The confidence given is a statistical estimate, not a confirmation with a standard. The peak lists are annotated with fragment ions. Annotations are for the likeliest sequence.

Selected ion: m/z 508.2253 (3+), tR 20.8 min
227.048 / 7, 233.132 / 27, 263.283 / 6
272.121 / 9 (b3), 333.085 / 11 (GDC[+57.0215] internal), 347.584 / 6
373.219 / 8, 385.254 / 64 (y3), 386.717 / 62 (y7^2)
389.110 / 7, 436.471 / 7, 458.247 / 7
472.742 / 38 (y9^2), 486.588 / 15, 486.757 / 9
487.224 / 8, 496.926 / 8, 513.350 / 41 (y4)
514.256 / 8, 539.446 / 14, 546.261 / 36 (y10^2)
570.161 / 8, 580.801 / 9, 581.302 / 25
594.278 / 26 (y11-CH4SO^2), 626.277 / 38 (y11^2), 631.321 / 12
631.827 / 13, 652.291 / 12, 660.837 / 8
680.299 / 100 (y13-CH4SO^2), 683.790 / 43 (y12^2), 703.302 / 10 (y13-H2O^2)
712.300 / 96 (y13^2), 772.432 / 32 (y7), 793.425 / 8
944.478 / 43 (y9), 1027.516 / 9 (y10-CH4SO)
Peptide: VGDC[+57.0215]M[+15.9949]GDSGDKPLR
Est. probability: 99%
Formula: C59H99N19O24S2 | Mass error: -0.7 ppm | Matched intensity: 74% | Protein: Sodium-dependent phosphate transporter 1 (SLC20A1, Q8WUM9) | Position in protein: 400-413 | Protein's organism: Homo sapiens

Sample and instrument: Sample organism: Homo sapiens. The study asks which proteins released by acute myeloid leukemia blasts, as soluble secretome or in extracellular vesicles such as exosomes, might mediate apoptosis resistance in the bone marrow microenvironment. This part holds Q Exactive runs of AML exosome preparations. Recorded for this sample: material: exosomes (extracellular vesicles) from AML blasts; clinical group: acute myeloid leukemia; method: LC-MS/MS, Q Exactive. Proteins were proteolysed with trypsin. The spectra were recorded with HCD fragmentation.